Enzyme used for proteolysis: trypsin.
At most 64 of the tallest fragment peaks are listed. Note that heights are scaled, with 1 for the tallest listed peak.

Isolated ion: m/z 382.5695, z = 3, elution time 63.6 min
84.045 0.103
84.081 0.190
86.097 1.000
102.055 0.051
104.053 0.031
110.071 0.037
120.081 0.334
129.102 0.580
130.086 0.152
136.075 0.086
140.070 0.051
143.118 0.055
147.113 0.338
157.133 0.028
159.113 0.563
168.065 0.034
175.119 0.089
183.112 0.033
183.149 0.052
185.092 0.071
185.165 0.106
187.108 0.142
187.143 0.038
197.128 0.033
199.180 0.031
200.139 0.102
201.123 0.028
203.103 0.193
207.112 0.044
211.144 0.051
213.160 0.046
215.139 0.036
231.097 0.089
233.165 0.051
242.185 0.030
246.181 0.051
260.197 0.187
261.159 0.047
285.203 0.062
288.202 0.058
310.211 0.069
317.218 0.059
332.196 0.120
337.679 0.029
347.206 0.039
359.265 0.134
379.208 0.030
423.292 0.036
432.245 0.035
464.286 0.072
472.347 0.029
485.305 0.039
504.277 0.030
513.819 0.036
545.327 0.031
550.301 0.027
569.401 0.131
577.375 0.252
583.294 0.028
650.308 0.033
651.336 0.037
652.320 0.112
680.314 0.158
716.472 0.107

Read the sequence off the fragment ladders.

The uncharged mass of the precursor at m/z 382.5695 (3+) is 1144.687 Da.

y series from the C-terminal end, starting value H2O + H+ (19.018):
y1 147.113: +128.095 = K
y2 260.197: +113.084 = L/I
y3 359.265: +99.068 = V
y4 472.347: +113.082 = L/I
y5 569.401: +97.054 = P
y6 716.472: +147.071 = F
From the last y ion to the intact peptide (MH+): 429.22 = a gap that this step does not resolve

Sequence with mass gaps: {429.22}FPLVLK. Leu and Ile weigh the same, so both are written L.

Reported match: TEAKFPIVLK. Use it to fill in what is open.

The gap of 429.22 is TEAK, calculated 429.222.
Calculated mass 1144.686 Da; observed 1144.687 Da.

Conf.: 99%
Ion assignments: 84.045 -> imm. E-18, 84.081 -> imm. K-17, 86.097 -> imm. L/I, 102.055 -> imm. E, 120.081 -> imm. F, 129.102 -> y1-18, 130.086 -> y1-17, 147.113 -> y1, 183.149 -> internal PI-28, 185.165 -> internal IV-28, 200.139 -> internal AK, 203.103 -> a2, 211.144 -> internal PI, 213.160 -> internal IV, 231.097 -> b2, 242.185 -> y2-18, 260.197 -> y2, 285.203 -> y5^2, 310.211 -> internal PIV, 337.679 -> b6^2, 347.206 -> internal AKF, 359.265 -> y3, 472.347 -> y4, 513.819 -> y9-18^2, 569.401 -> y5, 716.472 -> y6